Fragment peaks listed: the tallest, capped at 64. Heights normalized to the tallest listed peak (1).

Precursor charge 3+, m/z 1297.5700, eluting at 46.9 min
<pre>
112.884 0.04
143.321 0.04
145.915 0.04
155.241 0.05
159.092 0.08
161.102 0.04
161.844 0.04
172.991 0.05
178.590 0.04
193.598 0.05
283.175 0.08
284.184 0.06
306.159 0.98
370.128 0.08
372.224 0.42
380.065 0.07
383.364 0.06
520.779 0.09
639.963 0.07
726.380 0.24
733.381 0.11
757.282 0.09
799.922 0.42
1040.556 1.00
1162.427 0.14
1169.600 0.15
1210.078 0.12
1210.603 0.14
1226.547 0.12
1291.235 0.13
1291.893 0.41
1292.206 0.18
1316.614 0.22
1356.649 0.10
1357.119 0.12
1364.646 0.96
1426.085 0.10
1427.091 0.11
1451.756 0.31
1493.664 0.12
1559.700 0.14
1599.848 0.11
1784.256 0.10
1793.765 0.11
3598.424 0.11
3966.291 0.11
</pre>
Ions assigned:
* 1040.56 = y10
* 306.16 = y2
* 1364.65 = y24^2
* 799.92 = y15^2
* 1451.76 = y14
* 726.38 = y14^2
* 1169.60 = y11
* 1162.43 = b10
* 1291.24 = precursor-H2O^3
* 1210.08 = y21^2
* 1784.26 = b32-NH3^2
* 520.78 = y10^2
* 757.28 = b7-H2O
* 159.09 = immonium W
* 283.18 = internal PGK
ID: GSAWDEEEEEPPDHQYYNDFPGKEPPLGGVVDMR selected as M+1 (60%)
Precursor neutral mass: 3889.688 Da (M+1 peak)

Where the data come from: The biological source of the sample is Homo sapiens. The technique used to fragment the peptides was HCD.